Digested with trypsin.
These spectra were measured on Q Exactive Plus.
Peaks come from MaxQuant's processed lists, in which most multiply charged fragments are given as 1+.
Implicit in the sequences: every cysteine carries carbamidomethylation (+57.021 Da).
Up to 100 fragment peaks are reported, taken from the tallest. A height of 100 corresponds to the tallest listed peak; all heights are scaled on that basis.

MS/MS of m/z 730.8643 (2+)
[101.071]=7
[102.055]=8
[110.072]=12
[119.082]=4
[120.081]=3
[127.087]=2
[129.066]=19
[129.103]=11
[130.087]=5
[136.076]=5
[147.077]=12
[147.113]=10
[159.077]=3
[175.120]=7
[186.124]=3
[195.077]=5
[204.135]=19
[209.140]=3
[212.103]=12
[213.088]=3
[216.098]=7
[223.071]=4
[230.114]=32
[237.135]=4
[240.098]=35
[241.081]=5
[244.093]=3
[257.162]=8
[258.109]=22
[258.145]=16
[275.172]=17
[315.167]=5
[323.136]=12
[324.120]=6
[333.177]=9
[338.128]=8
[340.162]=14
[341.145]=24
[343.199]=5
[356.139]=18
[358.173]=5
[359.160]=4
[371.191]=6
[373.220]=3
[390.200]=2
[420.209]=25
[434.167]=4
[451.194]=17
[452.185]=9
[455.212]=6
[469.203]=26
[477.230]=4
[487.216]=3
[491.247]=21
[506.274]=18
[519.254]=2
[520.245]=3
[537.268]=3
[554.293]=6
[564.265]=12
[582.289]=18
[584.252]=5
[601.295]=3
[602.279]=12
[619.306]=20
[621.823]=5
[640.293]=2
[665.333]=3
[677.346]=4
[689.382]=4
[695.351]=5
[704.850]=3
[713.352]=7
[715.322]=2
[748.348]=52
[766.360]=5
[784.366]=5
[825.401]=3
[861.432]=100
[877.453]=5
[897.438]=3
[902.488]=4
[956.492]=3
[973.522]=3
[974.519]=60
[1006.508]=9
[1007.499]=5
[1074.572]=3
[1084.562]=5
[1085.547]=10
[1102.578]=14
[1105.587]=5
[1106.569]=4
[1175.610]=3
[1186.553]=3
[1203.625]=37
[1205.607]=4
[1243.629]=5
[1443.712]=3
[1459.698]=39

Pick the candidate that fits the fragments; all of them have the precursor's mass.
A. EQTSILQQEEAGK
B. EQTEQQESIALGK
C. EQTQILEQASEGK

Best fit: C

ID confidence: 99%
Peaks accounted for:
imm. Q	101.071
a1	102.055
y1-H2O	129.103
y1-NH3	130.087
y1	147.113
internal AS	159.077
y2-H2O	186.124
y2	204.135
a2	230.114
b2-H2O	240.098
b2-NH3	241.081
b2	258.109
y3-H2O	315.167
y3	333.177
internal QTQ-H2O	340.162
b3-H2O	341.145
internal TQI	343.199
internal QTQ	358.173
b3	359.160
internal LEQ	371.191
y4	420.209
b4-H2O	469.203
b4	487.216
y5	491.247
b5-H2O	582.289
y6-H2O	601.295
y6-NH3	602.279
y6	619.306
y7	748.348
b7-NH3	825.401
y8	861.432
y9	974.519
y10-H2O	1084.562
y10-NH3	1085.547
y10	1102.578
y11	1203.625